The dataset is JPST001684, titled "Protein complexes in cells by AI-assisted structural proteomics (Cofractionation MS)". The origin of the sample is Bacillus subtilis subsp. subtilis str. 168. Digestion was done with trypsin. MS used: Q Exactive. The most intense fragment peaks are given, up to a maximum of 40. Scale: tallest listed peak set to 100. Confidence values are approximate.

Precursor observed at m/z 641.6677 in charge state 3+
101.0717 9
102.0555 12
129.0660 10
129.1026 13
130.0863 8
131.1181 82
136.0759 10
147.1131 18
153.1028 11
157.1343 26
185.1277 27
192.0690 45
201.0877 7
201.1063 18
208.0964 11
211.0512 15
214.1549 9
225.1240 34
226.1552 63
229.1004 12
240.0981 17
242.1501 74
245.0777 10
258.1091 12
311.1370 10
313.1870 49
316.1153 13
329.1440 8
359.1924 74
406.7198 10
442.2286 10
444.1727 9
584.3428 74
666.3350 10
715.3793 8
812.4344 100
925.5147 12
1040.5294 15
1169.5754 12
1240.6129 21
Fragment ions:
147.1131  y1 +K
359.1924  y3 +PD
584.3428  y5 +PK
715.3793  y6 +M
812.4344  y7 +P
406.7198  y7^2
925.5147  y8 +L
1040.5294  y9 +D
1169.5754  y10 +E
1240.6129  y11 +A
242.1501  b2 +LQ
313.1870  b3 +A
129.1026  y1-H2O
130.0863  y1-NH3
225.1240  b2-NH3
214.1549  a2
157.1343  AL-CO internal
185.1277  AL internal
201.0877  AE internal
201.1063  PM-CO internal
226.1552  PK internal
229.1004  PM internal
240.0981  EQ-H2O internal
245.0777  ED internal
258.1091  EQ internal
311.1370  EQA-H2O internal
316.1153  AED internal
329.1440  EQA internal
442.2286  QALE internal
444.1727  QAED internal
101.0717  imm Q
102.0555  imm E
Sequence: LQALEQAEDLPMPKPDK - high
PTMs: none | Elemental formula: C84H139N21O28S | Theoretical neutral mass: 1921.9819 Da | Precursor mass error: -0.3 ppm | Explained intensity: 80% | Bonds covered: 11 of 16 | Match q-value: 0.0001 | From protein: Iron-sulfur cluster assembly protein SufD (sufD, O32165) | Location: 32-48 | Protein's organism: Bacillus subtilis